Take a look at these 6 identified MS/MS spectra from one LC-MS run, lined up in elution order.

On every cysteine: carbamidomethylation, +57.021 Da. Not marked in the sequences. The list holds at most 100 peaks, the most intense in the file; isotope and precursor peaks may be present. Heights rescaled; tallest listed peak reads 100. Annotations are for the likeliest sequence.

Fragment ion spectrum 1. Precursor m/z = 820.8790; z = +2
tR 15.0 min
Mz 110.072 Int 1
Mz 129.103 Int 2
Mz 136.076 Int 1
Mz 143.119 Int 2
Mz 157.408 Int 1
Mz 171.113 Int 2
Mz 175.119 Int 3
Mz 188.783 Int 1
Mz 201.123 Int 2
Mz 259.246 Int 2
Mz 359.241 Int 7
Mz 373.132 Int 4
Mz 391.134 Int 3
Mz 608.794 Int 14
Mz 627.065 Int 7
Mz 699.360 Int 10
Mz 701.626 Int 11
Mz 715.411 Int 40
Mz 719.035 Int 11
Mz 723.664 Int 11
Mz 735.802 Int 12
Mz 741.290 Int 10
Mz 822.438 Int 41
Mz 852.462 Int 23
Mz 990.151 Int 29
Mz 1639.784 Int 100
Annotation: [(110.072, "imm. H"), (143.119, "a2"), (171.113, "b2"), (175.119, "y1"), (359.241, "y3"), (715.411, "y7")]
Best match: VAGSEDDDHGALDIAR
Est. probability: 90%
Mods: none
Molecular formula: C66H105N21O28
Explained intensity: 15%
Order not shown by the fragments: V1-A2, G3-H9, G10-D13, I14-A15

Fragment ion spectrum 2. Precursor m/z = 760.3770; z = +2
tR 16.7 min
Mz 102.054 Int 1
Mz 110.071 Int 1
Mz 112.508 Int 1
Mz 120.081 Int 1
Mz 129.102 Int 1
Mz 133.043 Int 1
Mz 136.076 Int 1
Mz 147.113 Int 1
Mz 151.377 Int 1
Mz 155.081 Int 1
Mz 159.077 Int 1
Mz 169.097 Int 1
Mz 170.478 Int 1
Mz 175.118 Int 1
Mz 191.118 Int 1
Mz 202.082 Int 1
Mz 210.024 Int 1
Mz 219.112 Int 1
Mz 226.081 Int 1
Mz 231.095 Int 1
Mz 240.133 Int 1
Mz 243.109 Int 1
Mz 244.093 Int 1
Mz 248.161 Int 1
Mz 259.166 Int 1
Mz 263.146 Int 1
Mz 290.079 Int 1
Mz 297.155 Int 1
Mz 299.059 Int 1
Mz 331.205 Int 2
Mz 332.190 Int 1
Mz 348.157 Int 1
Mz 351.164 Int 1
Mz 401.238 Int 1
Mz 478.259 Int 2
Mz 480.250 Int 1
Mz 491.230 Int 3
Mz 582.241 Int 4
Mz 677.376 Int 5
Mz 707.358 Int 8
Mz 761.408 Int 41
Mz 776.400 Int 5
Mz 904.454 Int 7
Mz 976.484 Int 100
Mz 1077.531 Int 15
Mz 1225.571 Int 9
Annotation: [(120.081, "imm. F"), (175.118, "y1"), (202.082, "internal SN"), (243.109, "internal NQ"), (297.155, "b3-H2O"), (331.205, "y3"), (677.376, "y6"), (976.484, "y9"), (1077.531, "y10")]
Best match: LSNQTPSDFQAGVR
Est. probability: 90%
Mods: none
Molecular formula: C64H102N20O23
Explained intensity: 57%
Order not shown by the fragments: L1-Q4, P6-D8, F9-A11, G12-V13

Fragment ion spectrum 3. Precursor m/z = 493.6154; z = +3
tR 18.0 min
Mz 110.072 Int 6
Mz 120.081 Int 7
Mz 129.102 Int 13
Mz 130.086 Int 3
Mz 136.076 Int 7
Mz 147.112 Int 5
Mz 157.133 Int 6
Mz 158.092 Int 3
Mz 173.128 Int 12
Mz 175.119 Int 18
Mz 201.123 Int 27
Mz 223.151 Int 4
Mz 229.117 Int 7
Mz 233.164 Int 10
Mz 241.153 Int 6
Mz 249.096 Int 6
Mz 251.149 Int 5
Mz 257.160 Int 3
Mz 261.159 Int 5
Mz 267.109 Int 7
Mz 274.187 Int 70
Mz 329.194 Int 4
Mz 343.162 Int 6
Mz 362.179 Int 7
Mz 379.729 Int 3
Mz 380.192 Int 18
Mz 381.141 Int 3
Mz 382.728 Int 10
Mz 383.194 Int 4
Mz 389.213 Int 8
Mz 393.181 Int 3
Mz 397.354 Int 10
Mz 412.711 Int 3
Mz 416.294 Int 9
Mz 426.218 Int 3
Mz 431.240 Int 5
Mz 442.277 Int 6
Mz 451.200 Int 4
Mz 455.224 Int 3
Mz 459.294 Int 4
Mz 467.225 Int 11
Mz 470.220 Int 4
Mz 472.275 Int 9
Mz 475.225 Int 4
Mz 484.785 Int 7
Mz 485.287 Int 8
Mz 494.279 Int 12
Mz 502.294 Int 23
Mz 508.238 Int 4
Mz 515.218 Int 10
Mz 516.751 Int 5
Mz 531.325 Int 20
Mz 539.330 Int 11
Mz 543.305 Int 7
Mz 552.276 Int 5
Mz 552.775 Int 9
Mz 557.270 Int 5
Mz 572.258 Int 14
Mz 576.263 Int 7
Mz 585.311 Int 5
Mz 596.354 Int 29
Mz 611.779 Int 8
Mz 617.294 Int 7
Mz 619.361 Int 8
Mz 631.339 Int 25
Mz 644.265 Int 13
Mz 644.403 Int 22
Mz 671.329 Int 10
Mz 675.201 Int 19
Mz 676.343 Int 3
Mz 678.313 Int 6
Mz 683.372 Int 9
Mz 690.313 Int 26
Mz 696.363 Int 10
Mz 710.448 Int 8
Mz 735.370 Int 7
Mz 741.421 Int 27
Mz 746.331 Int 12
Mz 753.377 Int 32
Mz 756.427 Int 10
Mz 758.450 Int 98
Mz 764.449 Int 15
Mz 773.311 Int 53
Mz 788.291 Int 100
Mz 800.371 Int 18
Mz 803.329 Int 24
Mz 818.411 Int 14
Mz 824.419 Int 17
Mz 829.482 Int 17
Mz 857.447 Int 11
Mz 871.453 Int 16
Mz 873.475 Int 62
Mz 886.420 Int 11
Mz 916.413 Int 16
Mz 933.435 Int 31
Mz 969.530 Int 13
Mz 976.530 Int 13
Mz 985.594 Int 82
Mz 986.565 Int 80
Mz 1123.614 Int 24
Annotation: [(110.072, "imm. H"), (158.092, "y1-NH3"), (175.119, "y1"), (257.160, "y2-NH3"), (274.187, "y2"), (362.179, "internal LEH-H2O"), (380.192, "internal LEH"), (389.213, "y3"), (484.785, "y8-H2O 2+"), (485.287, "y8-H2O 2+ isotope"), (502.294, "y4"), (631.339, "y5"), (683.372, "y11 2+"), (741.421, "y6-H2O"), (873.475, "y7"), (969.530, "y8-NH3"), (986.565, "y8"), (1123.614, "y9")]
Best match: ILEHLNKEIDVR
Est. probability: 99%
Mods: none
Molecular formula: C65H111N19O20
Explained intensity: 27%
Order not shown by the fragments: L2-E3, N6-K7
Probably mixed in: IFLAVDKNTGENR/3 at m/z 492.93, with b2 261.159, y4 475.225, y6 690.313, y7 818.411, y8 933.435

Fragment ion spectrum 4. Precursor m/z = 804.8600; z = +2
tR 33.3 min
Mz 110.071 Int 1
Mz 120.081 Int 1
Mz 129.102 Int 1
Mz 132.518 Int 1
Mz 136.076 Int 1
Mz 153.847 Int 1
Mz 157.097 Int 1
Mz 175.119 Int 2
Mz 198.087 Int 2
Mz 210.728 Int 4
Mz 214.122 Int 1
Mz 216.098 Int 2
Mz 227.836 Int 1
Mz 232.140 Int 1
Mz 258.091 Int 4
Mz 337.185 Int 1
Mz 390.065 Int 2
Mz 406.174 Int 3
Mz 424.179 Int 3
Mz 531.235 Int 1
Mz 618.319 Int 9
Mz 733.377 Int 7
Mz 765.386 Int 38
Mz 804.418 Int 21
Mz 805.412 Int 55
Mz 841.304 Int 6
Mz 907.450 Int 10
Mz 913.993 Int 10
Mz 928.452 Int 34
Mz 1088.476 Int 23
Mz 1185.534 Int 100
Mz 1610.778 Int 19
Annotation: [(120.081, "imm. F"), (136.076, "imm. Y"), (175.119, "y1"), (198.087, "internal AGS-H2O"), (216.098, "internal AGS"), (258.091, "internal PC"), (406.174, "b5-H2O"), (424.179, "b5"), (618.319, "y6"), (765.386, "y7"), (928.452, "y8"), (1088.476, "y9"), (1185.534, "y10")]
Best match: (-17.03)-QPAGSPCYFGSPTTR
Est. probability: 90%
Mods: cyclisation to pyroglutamate on the N-terminus
Molecular formula: C70H101N19O23S
Explained intensity: 60%
Order not shown by the fragments: Q1-S5, G10-T14

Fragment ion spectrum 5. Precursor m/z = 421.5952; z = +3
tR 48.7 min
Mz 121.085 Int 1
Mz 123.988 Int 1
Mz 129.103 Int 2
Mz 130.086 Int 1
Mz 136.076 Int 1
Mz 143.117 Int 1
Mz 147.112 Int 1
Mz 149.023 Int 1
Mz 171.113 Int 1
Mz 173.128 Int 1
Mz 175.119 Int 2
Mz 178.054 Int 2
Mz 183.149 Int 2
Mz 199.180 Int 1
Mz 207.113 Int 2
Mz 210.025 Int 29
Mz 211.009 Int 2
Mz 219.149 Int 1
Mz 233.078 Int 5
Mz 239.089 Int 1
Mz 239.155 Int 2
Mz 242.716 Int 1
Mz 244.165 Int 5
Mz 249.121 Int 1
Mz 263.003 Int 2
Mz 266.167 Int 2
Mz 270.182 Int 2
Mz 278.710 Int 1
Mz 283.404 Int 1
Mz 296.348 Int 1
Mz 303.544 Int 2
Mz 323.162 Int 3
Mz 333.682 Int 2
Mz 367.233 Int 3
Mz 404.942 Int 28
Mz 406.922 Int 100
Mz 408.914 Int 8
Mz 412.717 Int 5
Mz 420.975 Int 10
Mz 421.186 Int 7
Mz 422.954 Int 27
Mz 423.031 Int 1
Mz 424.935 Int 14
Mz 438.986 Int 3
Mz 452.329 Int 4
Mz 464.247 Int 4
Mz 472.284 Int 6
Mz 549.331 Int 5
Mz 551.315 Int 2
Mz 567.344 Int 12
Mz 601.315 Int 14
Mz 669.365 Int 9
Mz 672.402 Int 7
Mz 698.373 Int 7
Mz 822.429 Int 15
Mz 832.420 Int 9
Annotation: [(129.103, "y1-H2O"), (130.086, "y1-NH3"), (147.112, "y1"), (452.329, "b4"), (601.315, "y5"), (698.373, "y6")]
Best match: IKIPLPPLDEK
Est. probability: 90%
Mods: none
Molecular formula: C60H103N13O16
Explained intensity: 7%
Order not shown by the fragments: I1-P4, P7-E10

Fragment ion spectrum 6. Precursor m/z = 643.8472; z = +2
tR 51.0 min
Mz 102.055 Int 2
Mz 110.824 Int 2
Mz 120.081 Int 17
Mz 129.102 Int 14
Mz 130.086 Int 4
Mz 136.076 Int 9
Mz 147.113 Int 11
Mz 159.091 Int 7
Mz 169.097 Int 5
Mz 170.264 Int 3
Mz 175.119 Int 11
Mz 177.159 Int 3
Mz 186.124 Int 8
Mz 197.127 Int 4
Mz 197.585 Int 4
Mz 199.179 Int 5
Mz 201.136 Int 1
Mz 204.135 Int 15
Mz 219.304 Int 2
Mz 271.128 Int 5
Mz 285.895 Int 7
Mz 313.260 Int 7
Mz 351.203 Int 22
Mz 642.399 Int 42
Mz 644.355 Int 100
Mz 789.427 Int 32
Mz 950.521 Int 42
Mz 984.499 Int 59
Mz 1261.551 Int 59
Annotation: [(120.081, "imm. F"), (129.102, "y1-H2O"), (130.086, "y1-NH3"), (147.113, "y1"), (169.097, "b2-NH3"), (186.124, "b2"), (204.135, "y2"), (351.203, "y3"), (789.427, "b8")]
Best match: KGSAQIFGFFGK
Est. probability: 90%
Mods: none
Molecular formula: C62H91N15O15
Explained intensity: 26%
Order not shown by the fragments: K1-G2, S3-G8

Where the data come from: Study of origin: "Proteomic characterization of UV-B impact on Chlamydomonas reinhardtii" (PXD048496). Taxonomy: Chlamydomonas reinhardtii. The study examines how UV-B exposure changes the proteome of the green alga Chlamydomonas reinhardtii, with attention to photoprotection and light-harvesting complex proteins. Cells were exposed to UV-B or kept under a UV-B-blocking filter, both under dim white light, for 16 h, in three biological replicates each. Sample conditions: material: cells, membrane-enriched pellet; treatment: UV-B; time: 16 h; medium: High Salt Medium. Digestion: trypsin. Analysis was carried out on Q Exactive HF.